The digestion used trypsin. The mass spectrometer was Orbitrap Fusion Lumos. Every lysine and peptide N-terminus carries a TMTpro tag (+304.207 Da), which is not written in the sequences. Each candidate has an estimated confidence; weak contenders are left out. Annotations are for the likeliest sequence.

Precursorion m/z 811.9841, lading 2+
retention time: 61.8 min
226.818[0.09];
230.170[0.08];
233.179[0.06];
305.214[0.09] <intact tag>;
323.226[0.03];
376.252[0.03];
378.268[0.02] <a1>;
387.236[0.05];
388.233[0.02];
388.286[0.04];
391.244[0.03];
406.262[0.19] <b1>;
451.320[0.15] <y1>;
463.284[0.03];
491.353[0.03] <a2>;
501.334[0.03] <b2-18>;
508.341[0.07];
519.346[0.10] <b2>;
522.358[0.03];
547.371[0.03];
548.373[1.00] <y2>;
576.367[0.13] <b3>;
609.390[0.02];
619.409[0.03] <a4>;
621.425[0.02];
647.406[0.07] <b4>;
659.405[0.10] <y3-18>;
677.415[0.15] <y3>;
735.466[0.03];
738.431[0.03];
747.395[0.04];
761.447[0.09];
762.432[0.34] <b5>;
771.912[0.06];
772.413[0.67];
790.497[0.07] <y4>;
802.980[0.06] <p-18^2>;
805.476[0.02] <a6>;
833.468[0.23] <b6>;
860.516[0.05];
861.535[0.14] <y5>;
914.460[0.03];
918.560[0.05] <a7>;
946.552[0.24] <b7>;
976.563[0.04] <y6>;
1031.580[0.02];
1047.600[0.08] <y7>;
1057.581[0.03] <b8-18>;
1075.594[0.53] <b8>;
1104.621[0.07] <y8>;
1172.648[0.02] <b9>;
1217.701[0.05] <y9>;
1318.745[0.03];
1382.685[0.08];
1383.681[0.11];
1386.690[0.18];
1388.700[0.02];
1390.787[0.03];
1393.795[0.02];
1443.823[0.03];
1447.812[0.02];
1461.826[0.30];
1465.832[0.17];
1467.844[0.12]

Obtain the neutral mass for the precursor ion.
Computed: 1621.954 Da. Method: (m/z − 1.00728) × 2.

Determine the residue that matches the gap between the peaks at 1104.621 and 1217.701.
Gap of 113.080 observed, consistent with residue mass 113.084 for leucine or isoleucine (L/I).

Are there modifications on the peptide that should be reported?
No, none to report.

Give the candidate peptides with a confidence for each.
TLGADALEPK [0.99]